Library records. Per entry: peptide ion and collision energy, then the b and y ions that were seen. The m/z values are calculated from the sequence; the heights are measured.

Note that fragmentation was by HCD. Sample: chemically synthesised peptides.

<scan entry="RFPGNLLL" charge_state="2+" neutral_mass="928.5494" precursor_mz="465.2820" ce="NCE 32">
<mz>132.1019 245.1860 286.6506 304.1768 343.1927 458.2510 572.2939 685.3780 798.4621</mz>
<intensity>21.0 15.0 4.0 5.0 3.0 8.0 100.0 85.0 16.0</intensity>
<ion>"y1" "y2" "b5^2+" "b2" "b6^2+" "b4" "b5" "b6" "b7"</ion>
</scan>

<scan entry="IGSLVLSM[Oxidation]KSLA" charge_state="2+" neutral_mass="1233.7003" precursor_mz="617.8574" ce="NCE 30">
<mz>171.1128 203.1390 258.1448 290.1711 371.2289 418.2660 470.2973 473.2755 516.7916 532.8046 573.3336 583.3813 652.3334 765.4175 864.4859 945.5438 977.5700 1032.5758 1064.6021 1121.6234</mz>
<intensity>100.0 9.0 42.0 6.0 21.0 11.0 27.0 42.0 9.0 6.0 5.0 4.0 71.0 48.0 26.0 52.0 4.0 10.0 12.0 35.0</intensity>
<ion>"b2" "y2" "b3" "y3" "b4" "y4" "b5" "b9^2+" "b10^2+" "y10^2+" "b11^2+" "b6" "y6" "y7" "y8" "b9" "y9" "b10" "y10" "y11"</ion>
</scan>

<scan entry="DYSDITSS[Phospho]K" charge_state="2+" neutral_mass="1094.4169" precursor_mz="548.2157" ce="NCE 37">
<mz>147.1128 279.0975 314.1112 366.1296 401.1432 481.1565 502.1909 615.2750 730.3019 817.3339</mz>
<intensity>35.0 100.0 17.0 20.0 8.0 8.0 43.0 28.0 17.0 62.0</intensity>
<ion>"y1" "b2" "y2" "b3" "y3" "b4" "y4" "y5" "y6" "y7"</ion>
</scan>

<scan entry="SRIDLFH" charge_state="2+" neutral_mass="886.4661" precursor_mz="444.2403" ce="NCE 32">
<mz>156.0768 244.1404 303.1452 357.2245 416.2292 472.2514 531.2562 585.3355 644.3402 732.4039</mz>
<intensity>100.0 4.0 8.0 1.0 3.0 57.0 2.0 41.0 3.0 38.0</intensity>
<ion>"y1" "b2" "y2" "b3" "y3" "b4" "y4" "b5" "y5" "b6"</ion>
</scan>

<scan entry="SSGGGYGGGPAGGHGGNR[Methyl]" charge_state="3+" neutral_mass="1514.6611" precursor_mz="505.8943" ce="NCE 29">
<mz>175.0713 189.1346 277.6433 289.1143 334.6648 346.1357 360.1990 370.1833 417.2205 418.7097 447.2205 475.7312 504.2419 509.1991 554.2794 585.7736 611.3008 614.2843 642.7950 668.3223 671.3058 714.8218 739.3594 836.4122 893.4337 950.4551 1007.4766</mz>
<intensity>11.0 1.0 2.0 2.0 4.0 2.0 2.0 1.0 10.0 23.0 18.0 24.0 100.0 1.0 5.0 22.0 6.0 16.0 15.0 14.0 32.0 2.0 4.0 7.0 2.0 2.0 4.0</intensity>
<ion>"b2" "y1" "y5^2+" "b4" "y7^2+" "b5" "y3" "y8^2+" "y4" "y9^2+" "y10^2+" "y11^2+" "y12^2+" "b6" "y5" "y13^2+" "y6" "y14^2+" "y15^2+" "y7" "y16^2+" "y17^2+" "y8" "y9" "y10" "y11" "y12"</ion>
</scan>

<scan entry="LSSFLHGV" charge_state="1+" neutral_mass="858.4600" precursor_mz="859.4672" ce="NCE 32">
<mz>201.1234 288.1554 312.1666 425.2507 435.2238 548.3079 572.3191 659.3511 685.3668 742.3882</mz>
<intensity>9.0 11.0 100.0 14.0 11.0 9.0 6.0 10.0 27.0 13.0</intensity>
<ion>"b2" "b3" "y3" "y4" "b4" "b5" "y5" "y6" "b6" "b7"</ion>
</scan>

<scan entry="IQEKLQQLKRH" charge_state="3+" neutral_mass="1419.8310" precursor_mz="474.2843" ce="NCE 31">
<mz>156.0768 242.1499 312.1779 371.1925 405.2407 434.7480 440.2728 461.7827 499.2875 525.8302 553.3569 590.3515 633.3881 654.3807 681.4155 740.4301 809.4741 868.4887 922.5581 1050.6531</mz>
<intensity>18.0 18.0 6.0 2.0 3.0 1.0 9.0 8.0 2.0 20.0 8.0 100.0 1.0 57.0 6.0 1.0 6.0 1.0 5.0 2.0</intensity>
<ion>"y1" "b2" "y2" "b3" "y6^2+" "b7^2+" "y3" "y7^2+" "b4" "y8^2+" "y4" "y9^2+" "b10^2+" "y10^2+" "y5" "b6" "y6" "b7" "y7" "y8"</ion>
</scan>

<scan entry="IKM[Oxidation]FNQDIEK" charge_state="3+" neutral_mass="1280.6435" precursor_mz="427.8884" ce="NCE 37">
<mz>147.1128 195.1145 242.1863 276.1554 325.6702 389.2395 504.2664 536.2901 632.3250 893.4363</mz>
<intensity>100.0 20.0 30.0 74.3 4.3 57.1 44.3 14.3 15.7 14.3</intensity>
<ion>"y1" "b3^2+" "b2" "y2" "b5^2+" "y3" "y4" "b4" "y5" "y7"</ion>
</scan>

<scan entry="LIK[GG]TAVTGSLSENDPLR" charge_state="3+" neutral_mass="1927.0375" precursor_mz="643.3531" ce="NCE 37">
<mz>175.1190 227.1754 288.2030 372.1878 385.2558 421.2607 469.3133 500.2827 570.3610 614.3256 641.3981 740.4665 743.3682 830.4003 841.5142 898.5356 943.4843 985.5677 1030.5164 1087.5378 1188.5854</mz>
<intensity>20.0 4.0 3.0 1.0 100.0 2.0 5.0 7.0 1.0 23.0 5.0 9.0 19.0 66.0 2.0 2.0 9.0 2.0 5.0 11.0 6.0</intensity>
<ion>"y1" "b2" "y2" "y6^2+" "y3" "b7^2+" "b3" "y4" "b4" "y5" "b5" "b6" "y6" "y7" "b7" "b8" "y8" "b9" "y9" "y10" "y11"</ion>
</scan>

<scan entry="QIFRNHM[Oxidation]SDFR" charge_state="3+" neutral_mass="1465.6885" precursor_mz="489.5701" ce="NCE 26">
<mz>175.1190 242.1499 322.1874 336.1445 398.7143 404.6740 437.2143 472.2320 524.2463 539.7460 573.2615 613.2802 669.8222 671.2817 796.4213</mz>
<intensity>5.3 5.3 100.0 1.3 3.9 2.6 1.3 5.3 23.7 9.2 17.1 60.5 13.2 11.8 1.3</intensity>
<ion>"y1" "b2" "y2" "y5^2+" "b6^2+" "y6^2+" "y3" "b7^2+" "y4" "y8^2+" "b9^2+" "y9^2+" "y10^2+" "y5" "b6"</ion>
</scan>

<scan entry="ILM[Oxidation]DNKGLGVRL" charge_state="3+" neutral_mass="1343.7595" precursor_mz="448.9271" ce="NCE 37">
<mz>132.1019 227.1754 288.2030 371.7503 387.2714 428.7718 444.2929 486.2853 557.3770 559.8030 614.3984 616.3450 742.4934 856.5363 971.5632</mz>
<intensity>1.0 9.0 9.0 9.0 5.0 16.0 61.0 10.0 25.0 31.0 100.0 9.0 17.0 13.0 18.0</intensity>
<ion>"y1" "b2" "y2" "y7^2+" "y3" "y8^2+" "y4" "y9^2+" "y5" "y10^2+" "y6" "y11^2+" "y7" "y8" "y9"</ion>
</scan>

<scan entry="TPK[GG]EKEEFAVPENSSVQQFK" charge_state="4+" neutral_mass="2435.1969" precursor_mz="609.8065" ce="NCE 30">
<mz>147.1128 199.1077 275.6528 294.1812 325.1870 349.6952 368.7030 412.2191 414.2165 422.2398 457.5699 469.2405 478.7378 550.2984 552.2720 567.6091 570.2882 582.2882 587.7906 631.8224 637.3248 649.3668 685.8512 698.3832 736.3988 750.3724 807.3939 823.4308 827.4258 850.9099 894.4260 937.4738 943.9601 956.4683 1066.5164 1103.5367 1145.5530 1163.5691 1174.5739 1273.6423</mz>
<intensity>9.0 17.0 2.0 13.0 5.0 1.0 2.0 4.0 4.0 13.0 1.0 2.0 10.0 43.0 15.0 5.0 3.0 21.0 67.0 1.0 100.0 47.0 9.0 3.0 49.0 22.0 8.0 27.0 4.0 4.0 4.0 17.0 1.0 6.0 3.0 3.0 3.0 3.0 7.0 26.0</intensity>
<ion>"y1" "b2" "y4^2+" "y2" "y5^2+" "b5^2+" "y6^2+" "y7^2+" "b6^2+" "y3" "b11^3+" "y8^2+" "b7^2+" "y4" "b8^2+" "b14^3+" "b4" "y10^2+" "b9^2+" "y11^2+" "b10^2+" "y5" "b11^2+" "b5" "y6" "b12^2+" "b13^2+" "y7" "b6" "b14^2+" "b15^2+" "y8" "b16^2+" "b7" "y9" "b8" "b19^2+" "y10" "b9" "b10"</ion>
</scan>

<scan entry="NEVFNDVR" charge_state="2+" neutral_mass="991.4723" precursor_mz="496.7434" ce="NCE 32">
<mz>175.1190 244.0928 274.1874 325.6665 343.1612 389.2143 503.2572 650.3256 749.3940 878.4366</mz>
<intensity>10.0 50.0 71.0 3.0 18.0 6.0 22.0 100.0 74.0 4.0</intensity>
<ion>"y1" "b2" "y2" "y5^2+" "b3" "y3" "y4" "y5" "y6" "y7"</ion>
</scan>

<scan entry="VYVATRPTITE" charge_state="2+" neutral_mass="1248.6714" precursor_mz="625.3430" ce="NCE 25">
<mz>148.0604 249.1081 263.1390 362.2074 433.2445 444.7429 494.2771 501.2926 534.2922 551.8164 560.2926 575.8088 690.3933 716.3937 817.4414 888.4785 987.5469 1001.5778 1102.6255 1150.6102</mz>
<intensity>12.0 40.0 91.0 24.0 6.0 2.0 8.0 3.0 2.0 8.0 16.0 6.0 19.0 8.0 29.0 79.0 100.0 34.0 8.0 7.0</intensity>
<ion>"y1" "y2" "b2" "b3" "b4" "y8^2+" "y9^2+" "b9^2+" "b5" "b10^2+" "y5" "y10^2+" "b6" "y6" "y7" "y8" "y9" "b9" "b10" "y10"</ion>
</scan>